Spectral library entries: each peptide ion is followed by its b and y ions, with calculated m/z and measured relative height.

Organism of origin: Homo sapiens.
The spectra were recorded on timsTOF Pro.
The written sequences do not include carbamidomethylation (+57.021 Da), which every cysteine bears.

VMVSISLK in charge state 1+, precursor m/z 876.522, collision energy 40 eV
231.116 658 b2
347.229 487 y3
417.217 779 b4
530.301 422 b5
547.345 593 y5
617.333 999 b6
646.413 520 y6
777.454 828 y7

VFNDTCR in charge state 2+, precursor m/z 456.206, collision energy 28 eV
247.144 184 b2
335.150 136 y2
361.187 144 b3
436.197 312 y3
551.224 168 y4
665.267 999 y5
812.336 636 y6

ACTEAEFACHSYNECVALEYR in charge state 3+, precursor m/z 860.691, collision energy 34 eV
232.075 551 b2
338.182 609 y2
462.165 655 b4
533.202 442 b5
577.269 999 y9^2
580.309 545 y4
651.346 781 y5
662.245 419 b6
750.414 482 y6
770.846 729 y12^2
771.293 574 b13^2
809.313 408 b7
835.814 517 b14^2
850.861 413 y13^2
886.380 626 y14^2
910.445 534 y7
915.829 402 b15^2
959.914 488 y15^2
1024.435 459 y16^2
1039.488 545 y8
1057.424 574 b18^2
1059.954 344 y17^2
1124.475 763 y18^2
1153.531 459 y9
1174.999 815 y19^2
1264.472 253 b11
1540.685 218 y12
1541.578 333 b13

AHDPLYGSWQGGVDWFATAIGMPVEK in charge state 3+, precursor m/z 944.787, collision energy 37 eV
472.277 404 y4
603.317 209 y5
660.339 358 y6
697.330 349 b6
742.334 330 b14^2
835.373 688 b15^2
844.460 999 y8
945.507 432 y9
1016.544 228 y10
1030.469 409 b19^2
1115.521 316 b21^2
1212.543 153 b11
1368.633 228 b13

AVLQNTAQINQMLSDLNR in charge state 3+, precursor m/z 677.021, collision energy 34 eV
289.162 481 y2
402.246 761 y3
517.273 399 y4
526.298 476 b5
602.311 518 y10^2
604.305 849 y5
627.346 290 b6
698.383 487 b7
717.389 745 y6
809.404 166 y14^2
826.442 129 b8
848.429 688 y7
929.976 999 y16^2
939.526 528 b9
976.488 637 y8
1090.531 362 y9
1203.615 124 y10

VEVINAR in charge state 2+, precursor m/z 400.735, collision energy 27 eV
360.199 309 y3
473.283 999 y4
555.314 197 b5
572.352 483 y5
701.394 532 y6

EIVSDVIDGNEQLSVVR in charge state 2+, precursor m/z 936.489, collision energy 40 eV
243.134 579 b2
429.234 454 b4
460.288 999 y4
544.261 534 b5
573.372 551 y5
643.330 477 b6
701.430 443 y6
756.414 420 b7
830.473 636 y7
871.441 465 b8
928.462 414 b9
944.516 789 y8
1001.537 488 y9
1042.505 255 b10
1116.564 619 y10
1229.648 329 y11
1299.606 165 b12
1328.717 278 y12
1499.722 278 b14
1530.776 346 y14
1629.844 142 y15

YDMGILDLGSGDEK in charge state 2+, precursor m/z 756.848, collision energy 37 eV
391.182 615 y3
410.138 342 b3
467.159 231 b4
535.236 957 y5
580.244 736 b5
592.257 647 y6
705.341 436 y7
808.355 242 b7
820.368 216 y8
921.439 573 b8
933.452 999 y9
1046.536 368 y10
1103.558 689 y11
1234.598 405 y12
1349.625 310 y13
1366.583 352 b13

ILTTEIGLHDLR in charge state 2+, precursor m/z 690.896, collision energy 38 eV
288.203 471 y2
403.230 449 y3
429.271 392 b4
558.313 607 b5
653.373 687 y5
710.394 670 y6
823.478 999 y7
952.521 284 y8
1053.569 676 y9
1154.616 835 y10

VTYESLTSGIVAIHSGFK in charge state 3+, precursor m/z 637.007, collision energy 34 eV
364.187 252 b3
438.235 314 y4
558.314 491 y11^2
575.294 999 y5
608.838 380 y12^2
688.378 380 y6
708.896 425 y14^2
759.415 818 y7
854.949 669 y16^2
858.483 520 y8
905.473 297 y17^2
971.567 433 y9
1028.589 202 y10
1051.531 248 b10
1115.621 413 y11
1216.668 413 y12
1329.753 285 y13

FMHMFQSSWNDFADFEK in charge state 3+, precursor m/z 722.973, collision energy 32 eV
276.155 858 y2
423.224 999 y3
609.288 949 y5
694.284 878 b5
756.356 858 y6
822.343 807 b6
871.383 585 y7
909.375 424 b7
985.426 818 y8
996.407 91 b8
1345.570 686 y11

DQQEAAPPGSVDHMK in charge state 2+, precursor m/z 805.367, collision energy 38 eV
278.153 364 y2
372.151 203 b3
415.212 441 y3
501.194 360 b4
572.231 382 b5
629.308 320 y5
643.268 283 b6
773.361 387 y7
870.414 369 y8
967.467 999 y9
1038.504 617 y10
1109.541 459 y11

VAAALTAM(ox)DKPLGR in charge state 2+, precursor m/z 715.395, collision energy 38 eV
313.187 999 b4
442.277 71 y4
527.319 448 b6
570.372 708 y5
685.399 519 y6
832.435 834 y7
860.418 165 b9
903.472 747 y8
1004.519 378 y9
1117.603 637 y10
1188.641 346 y11
1259.678 716 y12
1330.715 157 y13